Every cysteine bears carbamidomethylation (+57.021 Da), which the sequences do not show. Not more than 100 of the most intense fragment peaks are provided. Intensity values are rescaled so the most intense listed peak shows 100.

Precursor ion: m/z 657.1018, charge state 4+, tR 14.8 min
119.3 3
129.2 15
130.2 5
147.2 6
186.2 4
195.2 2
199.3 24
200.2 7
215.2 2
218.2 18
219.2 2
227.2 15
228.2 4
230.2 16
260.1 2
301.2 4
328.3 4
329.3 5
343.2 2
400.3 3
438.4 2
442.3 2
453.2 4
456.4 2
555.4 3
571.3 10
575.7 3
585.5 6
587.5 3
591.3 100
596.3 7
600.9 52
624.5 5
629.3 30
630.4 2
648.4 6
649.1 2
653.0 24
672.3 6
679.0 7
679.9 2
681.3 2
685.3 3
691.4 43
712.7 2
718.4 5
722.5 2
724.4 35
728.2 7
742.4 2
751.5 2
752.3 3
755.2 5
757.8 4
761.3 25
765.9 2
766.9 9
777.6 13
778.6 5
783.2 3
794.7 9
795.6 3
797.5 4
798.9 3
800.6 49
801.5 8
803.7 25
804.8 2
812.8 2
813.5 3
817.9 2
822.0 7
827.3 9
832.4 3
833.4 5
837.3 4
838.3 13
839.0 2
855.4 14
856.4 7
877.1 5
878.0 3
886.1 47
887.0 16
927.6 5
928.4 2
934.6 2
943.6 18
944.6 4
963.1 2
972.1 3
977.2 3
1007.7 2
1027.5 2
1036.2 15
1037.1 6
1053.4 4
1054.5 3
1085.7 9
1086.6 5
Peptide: ILTQVGKDPTTDRPTQLREEEAK (0.99)
Modifications: none
Formula: C111H189N33O40
Calculated mass: 2624.3770 Da
Precursor mass error: +0.4 ppm
Organism: Drosophila melanogaster
Measured neutral mass: 2624.378 Da
Marked peaks: y1 at 147.2, y2 at 218.2, y6 at 761.3, y10++ at 600.9, y11++ at 679.0, y15++ at 886.1, y15+++ at 591.3, y16++ at 943.6, y16+++ at 629.3, y18++ at 1036.2, y18+++ at 691.4, y19++ at 1085.7, y19+++ at 724.4, y20+++ at 766.9, y21+++ at 800.6, y22+++ at 838.3, b2 at 227.2, b3 at 328.3, b4 at 456.4, b5 at 555.4, b8 at 855.4, b22+++ at 827.3, y1-H2O at 129.2, a2 at 199.3, b21+++ or b15-H2O++ at 803.7, parent-H2O++++ at 653.0

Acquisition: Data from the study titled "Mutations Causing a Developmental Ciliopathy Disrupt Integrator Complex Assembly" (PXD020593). Organisms in this study: Drosophila melanogaster and Homo sapiens. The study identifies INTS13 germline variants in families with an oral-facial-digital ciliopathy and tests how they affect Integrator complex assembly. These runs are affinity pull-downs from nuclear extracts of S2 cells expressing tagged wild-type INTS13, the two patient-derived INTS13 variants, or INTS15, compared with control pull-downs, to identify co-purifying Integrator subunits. The sample: strain: S2. Proteins were subjected to digestion with trypsin. These spectra were measured on Orbitrap Fusion. Fragment m/z values are accurate only to about 0.5.